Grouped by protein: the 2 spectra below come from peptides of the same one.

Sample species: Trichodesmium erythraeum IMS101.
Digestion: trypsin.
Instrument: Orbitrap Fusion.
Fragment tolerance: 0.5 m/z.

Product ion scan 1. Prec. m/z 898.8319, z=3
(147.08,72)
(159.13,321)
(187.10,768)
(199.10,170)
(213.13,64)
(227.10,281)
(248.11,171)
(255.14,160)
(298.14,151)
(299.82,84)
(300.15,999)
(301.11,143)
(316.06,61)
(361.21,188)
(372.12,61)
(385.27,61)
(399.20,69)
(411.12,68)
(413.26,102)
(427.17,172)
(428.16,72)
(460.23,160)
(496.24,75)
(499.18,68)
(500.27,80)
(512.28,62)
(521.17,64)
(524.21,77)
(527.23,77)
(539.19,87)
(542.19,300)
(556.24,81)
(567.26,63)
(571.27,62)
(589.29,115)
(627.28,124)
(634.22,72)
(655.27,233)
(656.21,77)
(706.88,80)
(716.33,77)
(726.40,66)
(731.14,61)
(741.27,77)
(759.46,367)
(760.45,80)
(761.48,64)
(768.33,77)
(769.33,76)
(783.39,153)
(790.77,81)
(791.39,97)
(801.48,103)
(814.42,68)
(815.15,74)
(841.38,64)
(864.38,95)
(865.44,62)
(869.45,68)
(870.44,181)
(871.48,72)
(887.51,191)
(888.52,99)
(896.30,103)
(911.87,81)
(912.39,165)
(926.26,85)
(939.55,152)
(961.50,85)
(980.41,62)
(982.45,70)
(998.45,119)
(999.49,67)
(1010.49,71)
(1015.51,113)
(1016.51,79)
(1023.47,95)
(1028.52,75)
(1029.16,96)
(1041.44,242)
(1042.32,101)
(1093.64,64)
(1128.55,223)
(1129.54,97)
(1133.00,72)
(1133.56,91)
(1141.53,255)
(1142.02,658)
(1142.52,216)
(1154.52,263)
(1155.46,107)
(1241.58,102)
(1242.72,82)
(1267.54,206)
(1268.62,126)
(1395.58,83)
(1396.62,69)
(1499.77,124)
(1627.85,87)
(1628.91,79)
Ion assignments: 147.08 -> y1 +K | 248.11 -> y2 +T | 361.21 -> y3 +I | 460.23 -> y4 +V | 589.29 -> y5 +E | 759.46 -> y7 +GL | 887.51 -> y8 +Q | 1015.51 -> y9 +Q | 1128.55 -> y10 +L | 1241.58 -> y11 +I | 1499.77 -> y13 +EE | 1627.85 -> y14 +K | 814.42 -> y14^2 | 1028.52 -> y18^2 | 1142.02 -> y20^2 +PE | 187.10 -> b2 +SV | 300.15 -> b3 +L | 413.26 -> b4 +L | 571.27 -> y5-H2O | 869.45 -> y8-H2O | 998.45 -> y9-NH3 | 159.13 -> a2 | 385.27 -> a4 | 760.45 -> y7 isotope | 888.52 -> y8 isotope | 999.49 -> y9-NH3 isotope | 1016.51 -> y9 isotope | 1129.54 -> y10 isotope | 1242.72 -> y11 isotope | 1628.91 -> y14 isotope
Peptide call: SVLLPEAEDLKEEILQQGLEVITK (secure, 99%)

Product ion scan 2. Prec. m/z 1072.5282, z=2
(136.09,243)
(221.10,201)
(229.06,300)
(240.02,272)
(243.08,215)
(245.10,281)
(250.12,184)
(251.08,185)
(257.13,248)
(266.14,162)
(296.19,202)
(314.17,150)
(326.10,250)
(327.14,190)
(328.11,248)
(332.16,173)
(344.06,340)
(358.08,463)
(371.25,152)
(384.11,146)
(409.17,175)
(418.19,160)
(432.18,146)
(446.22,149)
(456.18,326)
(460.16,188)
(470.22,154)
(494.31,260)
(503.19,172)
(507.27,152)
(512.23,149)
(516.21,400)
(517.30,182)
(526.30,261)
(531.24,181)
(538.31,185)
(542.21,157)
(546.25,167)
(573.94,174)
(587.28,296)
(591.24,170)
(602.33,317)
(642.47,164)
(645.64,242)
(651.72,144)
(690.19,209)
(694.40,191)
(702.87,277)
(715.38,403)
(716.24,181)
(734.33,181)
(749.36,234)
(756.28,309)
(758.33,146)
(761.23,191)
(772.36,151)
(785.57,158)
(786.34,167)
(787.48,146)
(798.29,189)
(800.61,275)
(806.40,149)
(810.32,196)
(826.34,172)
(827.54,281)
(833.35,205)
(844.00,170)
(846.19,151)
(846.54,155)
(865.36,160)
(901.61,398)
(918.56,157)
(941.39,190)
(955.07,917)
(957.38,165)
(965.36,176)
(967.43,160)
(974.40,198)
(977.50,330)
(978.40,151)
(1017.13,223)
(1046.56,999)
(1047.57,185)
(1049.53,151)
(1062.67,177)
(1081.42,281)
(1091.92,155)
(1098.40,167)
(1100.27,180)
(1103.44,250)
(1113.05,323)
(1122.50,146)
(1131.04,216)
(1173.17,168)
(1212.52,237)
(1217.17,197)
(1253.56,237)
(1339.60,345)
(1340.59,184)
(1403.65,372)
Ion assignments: 332.16 -> y3 +QGK | 516.21 -> y5 +AL | 587.28 -> y6 +A | 715.38 -> y7 +Q | 786.34 -> y8 +A | 1046.56 -> y10 +PY | 1403.65 -> y13 +PM(+15.99)I | 251.08 -> b2 +YS | 507.27 -> b4 +QQ | 1098.40 -> b9 | 314.17 -> y3-H2O | 967.43 -> b8-H2O | 1081.42 -> b9-NH3 | 810.32 -> a7 | 957.38 -> a8 | 517.30 -> y5 isotope | 716.24 -> y7 isotope | 1047.57 -> y10 isotope
Peptide call: YSQQSFPM(+15.99)IPYAQAALQGK (secure, 99%)

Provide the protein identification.
Spermatogenesis-associated protein 20-like TRX domain-containing protein (Tery_0863, Q117Q5).

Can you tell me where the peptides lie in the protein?
SVLLPEAEDLKEEILQQGLEVITK (167-190), YSQQSFPMIPYAQAALQGK (196-214).

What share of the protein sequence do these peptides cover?
43 of 693 residues, which is 6%.